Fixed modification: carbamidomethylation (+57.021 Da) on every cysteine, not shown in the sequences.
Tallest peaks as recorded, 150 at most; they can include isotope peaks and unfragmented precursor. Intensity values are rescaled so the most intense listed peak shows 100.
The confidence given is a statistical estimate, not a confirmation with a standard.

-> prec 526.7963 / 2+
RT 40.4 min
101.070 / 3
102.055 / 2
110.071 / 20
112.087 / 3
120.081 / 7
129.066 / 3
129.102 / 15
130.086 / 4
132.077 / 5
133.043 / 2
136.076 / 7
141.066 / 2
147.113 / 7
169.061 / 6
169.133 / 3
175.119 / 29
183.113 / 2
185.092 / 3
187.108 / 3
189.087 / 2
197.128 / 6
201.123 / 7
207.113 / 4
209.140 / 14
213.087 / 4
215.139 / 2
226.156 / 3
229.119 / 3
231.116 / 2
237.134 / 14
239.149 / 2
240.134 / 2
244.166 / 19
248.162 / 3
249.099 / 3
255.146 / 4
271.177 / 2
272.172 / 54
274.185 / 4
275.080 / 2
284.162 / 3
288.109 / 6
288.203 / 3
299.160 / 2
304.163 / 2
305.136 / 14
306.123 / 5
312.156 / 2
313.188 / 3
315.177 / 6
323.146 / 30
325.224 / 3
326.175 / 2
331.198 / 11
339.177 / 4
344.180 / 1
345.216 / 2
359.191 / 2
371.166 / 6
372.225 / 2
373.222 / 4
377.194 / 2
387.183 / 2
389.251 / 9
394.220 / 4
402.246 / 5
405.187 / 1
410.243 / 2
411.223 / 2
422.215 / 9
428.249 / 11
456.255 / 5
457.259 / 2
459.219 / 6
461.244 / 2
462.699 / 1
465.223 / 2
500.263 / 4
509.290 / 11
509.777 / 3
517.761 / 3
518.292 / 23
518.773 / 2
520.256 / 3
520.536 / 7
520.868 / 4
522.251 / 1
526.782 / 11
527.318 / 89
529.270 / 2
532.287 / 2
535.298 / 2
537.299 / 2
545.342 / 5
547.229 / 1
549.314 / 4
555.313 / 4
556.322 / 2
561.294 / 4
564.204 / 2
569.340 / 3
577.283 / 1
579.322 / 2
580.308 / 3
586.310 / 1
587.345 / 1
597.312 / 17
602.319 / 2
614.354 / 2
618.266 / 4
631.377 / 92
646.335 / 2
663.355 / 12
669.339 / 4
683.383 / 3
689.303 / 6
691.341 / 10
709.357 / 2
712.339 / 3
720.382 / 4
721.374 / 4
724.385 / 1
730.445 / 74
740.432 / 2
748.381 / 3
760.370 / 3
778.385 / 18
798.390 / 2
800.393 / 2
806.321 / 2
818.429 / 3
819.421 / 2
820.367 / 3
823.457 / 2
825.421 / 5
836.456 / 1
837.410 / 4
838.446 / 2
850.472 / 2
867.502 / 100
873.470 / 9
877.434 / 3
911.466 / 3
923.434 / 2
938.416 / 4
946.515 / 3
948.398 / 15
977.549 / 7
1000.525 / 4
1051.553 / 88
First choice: GQHVIETLR
How sure: very high, 99%
Close rivals: none close
Molecular formula: C45H77N15O14; Monoisotopic mass: 1051.5774 Da; Precursor mass error: +0.6 ppm; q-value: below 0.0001; Source protein: T-complex protein 1 subunit epsilon (g.34502, A0A1B6GHV6); Position in protein: 504-512; Precursor neutral mass: 1051.578 Da
Peak annotations: y_1+ at 175.119 | y_2+ at 288.203 | y_3+ at 389.251 | y_4+ at 518.292 | y_5+ at 631.377 | y_6+ at 730.445 | y_7+ at 867.502 | b_3+ at 323.146 | b_4+ at 422.215 | b_5+ at 535.298 | y_2-NH3+ at 271.177 | y_3-NH3+ at 372.225 | y_5-NH3+ at 614.354 | y_7-NH3+ at 850.472 | y_8-H2O+ at 977.549 | b_2-NH3+ at 169.061 | b_3-H2O+ at 305.136 | b_3-NH3+ at 306.123 | b_4-NH3+ at 405.187 | b_6-H2O+ at 646.335 | a_4+ at 394.220 | int. TL-H2O at 197.128 | int. HV-CO at 209.140 | int. TL at 215.139 | int. HV at 237.134 | int. IET at 344.180 | immonium Q at 101.070 | immonium E at 102.055 | immonium H at 110.071 | immonium R-NH3 at 112.087
Another precursor seems to contribute: NCDNFQVR (2+, m/z 526.73): y_2+ at 274.185 | b_2+ at 275.080 | y_3+ at 402.246 | y_4+ at 549.314 | y_5+ at 663.355 | y_6+ at 778.385 | y_7+ at 938.416

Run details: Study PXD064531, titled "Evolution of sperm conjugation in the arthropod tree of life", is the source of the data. The sample: organism: Cuerna striata; material: spermatostyles (pooled from several males); extract: SDS-PAGE gel slice, in-gel tryptic digest; fraction: gel slice 2. Proteolytic enzyme: trypsin. The mass spectrometer used for acquisition was Orbitrap Fusion Lumos.